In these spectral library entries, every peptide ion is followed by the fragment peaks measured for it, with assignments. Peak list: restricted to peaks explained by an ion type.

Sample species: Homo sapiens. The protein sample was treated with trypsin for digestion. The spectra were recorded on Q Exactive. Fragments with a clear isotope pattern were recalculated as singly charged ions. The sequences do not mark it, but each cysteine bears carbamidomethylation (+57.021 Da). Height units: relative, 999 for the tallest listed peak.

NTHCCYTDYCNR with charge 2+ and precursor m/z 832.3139
136.075	285	Y immonium
353.155	200	b3
449.189	170	y3
513.187	122	b4
612.256	688	y4
679.225	160	b10-H2O++
823.800	140	prec-NH3++
828.332	261	y6
991.401	197	y7
1151.426	490	y8
1311.466	859	y9
1448.515	999	y10
ID confidence: 0.90

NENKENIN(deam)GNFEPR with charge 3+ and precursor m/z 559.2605
120.081	177	F immonium
158.092	22	y1-NH3
172.071	15	GN internal
175.119	138	y1
216.097	186	a2
226.082	105	b2-H2O
227.066	56	b2-NH3
229.118	14	IN(deam) internal
240.133	28	KE-H2O internal
243.145	62	NK internal
244.092	139	b2
255.145	176	y2-NH3
258.145	21	KE internal
272.171	999	y2
287.100	30	N(deam)GN internal
354.175	45	ENK-H2O internal
358.135	29	b3
372.187	45	ENK internal
383.203	25	y3-H2O
401.216	122	y3
434.168	53	N(deam)GNF internal
469.203	60	b4-NH3
486.233	72	b4
548.282	183	y4
597.263	50	b5-H2O
598.248	65	b5-NH3
615.274	75	b5
629.278	17	b11-H2O++
645.294	12	y5-NH3
659.820	13	y11++
662.322	135	y5
701.331	13	y6-H2O
702.322	48	y6-NH3
707.829	20	y12-H2O++
712.291	67	b6-NH3
716.843	20	y12++
719.344	443	y6
729.316	218	b6
816.365	17	y7-H2O
817.346	149	y7-NH3
825.380	16	b7-NH3
834.372	832	y7
842.393	15	b7
947.454	48	y8
1061.506	76	y9
1190.559	28	y10
ID confidence: 0.99